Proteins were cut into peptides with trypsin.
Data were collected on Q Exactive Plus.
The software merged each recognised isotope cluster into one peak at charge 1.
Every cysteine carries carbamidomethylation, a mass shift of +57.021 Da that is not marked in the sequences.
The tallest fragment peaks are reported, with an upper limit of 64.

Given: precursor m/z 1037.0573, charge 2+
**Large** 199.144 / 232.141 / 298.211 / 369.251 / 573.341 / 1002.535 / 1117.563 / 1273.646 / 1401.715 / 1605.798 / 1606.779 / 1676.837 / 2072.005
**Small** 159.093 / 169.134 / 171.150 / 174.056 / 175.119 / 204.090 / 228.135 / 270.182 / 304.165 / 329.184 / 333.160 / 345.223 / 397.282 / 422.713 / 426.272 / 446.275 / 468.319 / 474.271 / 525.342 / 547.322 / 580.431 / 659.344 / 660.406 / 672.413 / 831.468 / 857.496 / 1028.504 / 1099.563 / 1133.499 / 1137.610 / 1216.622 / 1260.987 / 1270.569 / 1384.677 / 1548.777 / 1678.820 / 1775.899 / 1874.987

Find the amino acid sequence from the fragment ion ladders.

The 2+ precursor ion, m/z 1037.0573, has neutral mass 2072.100 Da.

Starting from water plus a proton (19.018), the y series reads from the C-terminus:
y1 175.119: +156.101 = R
y2 232.141: +57.022 = G
y3 345.223: +113.082 = L/I
y4 446.275: +101.052 = T
y5 547.322: +101.047 = T
y6 660.406: +113.084 = L/I
y8 831.468: +171.062 = maybe G + N; order not shown
y10 1002.535: +171.067 = maybe G + N; order not shown
y11 1117.563: +115.028 = D
y12 1216.622: +99.059 = V
y13 1273.646: +57.024 = G
y14 1401.715: +128.069 = Q
y15 1548.777: +147.062 = F
y16 1605.798: +57.021 = G
y17 1676.837: +71.039 = A
y18 1775.899: +99.062 = V
y19 1874.987: +99.088 = V
Last y ion to whole peptide (MH+): 198.12 = maybe P + T, or V + V; order not shown

b ladder (N-terminus first), start = proton (1.007):
b2 199.144: +198.137 = a gap consistent with V + V
b3 298.211: +99.067 = V
b4 397.282: +99.071 = V
b5 468.319: +71.037 = A
b6 525.342: +57.023 = G
b7 672.413: +147.071 = F
b9 857.496: +185.083 = maybe A + N, or G + Q; order not shown

Result: [gap 198.137]VVAGFQGVD[gap 171.067][gap 171.062]LTTLGR, incomplete where a mass is shown. Read L as L or I.

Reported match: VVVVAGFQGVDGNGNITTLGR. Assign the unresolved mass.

198.137 = VV (calculated 198.137)
171.067 = GN (calculated 171.064)
171.062 = GN (calculated 171.064)
The peptide's calculated mass is 2072.101 Da.

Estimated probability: 99%
Annotation: a(2) = 171.150; y(1) = 175.119; b(2) = 199.144; int NI = 228.135; y(2) = 232.141; int VVA = 270.182; b(3) = 298.211; int NIT = 329.184; y(3) = 345.223; int VVVA = 369.251; b(4) = 397.282; y(4) = 446.275; b(5) = 468.319; b(6) = 525.342; y(5) = 547.322; y(6) = 660.406; b(7) = 672.413; y(8) = 831.468; b(9) = 857.496; y(10) = 1002.535; y(11)-H2O = 1099.563; y(11) = 1117.563; y(12) = 1216.622; y(13) = 1273.646; y(14)-NH3 = 1384.677; y(14) = 1401.715; y(15) = 1548.777; y(16) = 1605.798; y(17) = 1676.837; y(18) = 1775.899; y(19) = 1874.987